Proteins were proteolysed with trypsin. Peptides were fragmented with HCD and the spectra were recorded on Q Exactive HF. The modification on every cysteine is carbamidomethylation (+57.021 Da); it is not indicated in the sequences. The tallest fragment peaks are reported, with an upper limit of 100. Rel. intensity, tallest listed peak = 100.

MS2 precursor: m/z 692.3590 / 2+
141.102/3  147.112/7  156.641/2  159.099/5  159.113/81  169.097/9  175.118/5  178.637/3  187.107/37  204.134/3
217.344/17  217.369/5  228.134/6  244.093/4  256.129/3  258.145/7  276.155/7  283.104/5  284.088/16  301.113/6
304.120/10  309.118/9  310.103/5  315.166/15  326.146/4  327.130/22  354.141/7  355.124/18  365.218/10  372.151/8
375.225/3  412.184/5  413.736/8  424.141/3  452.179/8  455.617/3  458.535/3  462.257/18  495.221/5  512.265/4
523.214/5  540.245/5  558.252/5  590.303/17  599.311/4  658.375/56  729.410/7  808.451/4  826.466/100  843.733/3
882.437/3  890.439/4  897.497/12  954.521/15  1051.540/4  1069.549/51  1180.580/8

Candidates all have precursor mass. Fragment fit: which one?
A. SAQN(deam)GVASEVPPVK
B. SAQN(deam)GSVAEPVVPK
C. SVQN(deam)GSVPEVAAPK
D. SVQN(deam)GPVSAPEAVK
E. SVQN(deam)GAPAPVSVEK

It's E: SVQN(deam)GAPAPVSVEK. How many b and y ions match? 4 for A, 1 for B, 7 for C, 7 for D and 15 for E.

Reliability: 99%
Interpreted peaks:
- 147.11: y1
- 159.11: a2
- 169.10: b2-H2O
- 187.11: b2
- 228.13: int(VQ)
- 244.09: int(QN(deam))
- 258.15: y2-H2O
- 276.16: y2
- 301.11: int(QN(deam)G)
- 315.17: b3
- 365.22: int(PAPV)
- 372.15: int(QN(deam)GA)
- 375.23: y3
- 412.18: b4-H2O
- 413.74: y8++
- 462.26: y4
- 540.25: b6-H2O
- 558.25: b6
- 590.30: y12-H2O++
- 599.31: y12++
- 658.38: y6
- 729.41: y7
- 808.45: y8-H2O
- 826.47: y8
- 897.50: y9
- 954.52: y10
- 1051.54: y11-H2O
- 1069.55: y11
- 1180.58: y12-NH3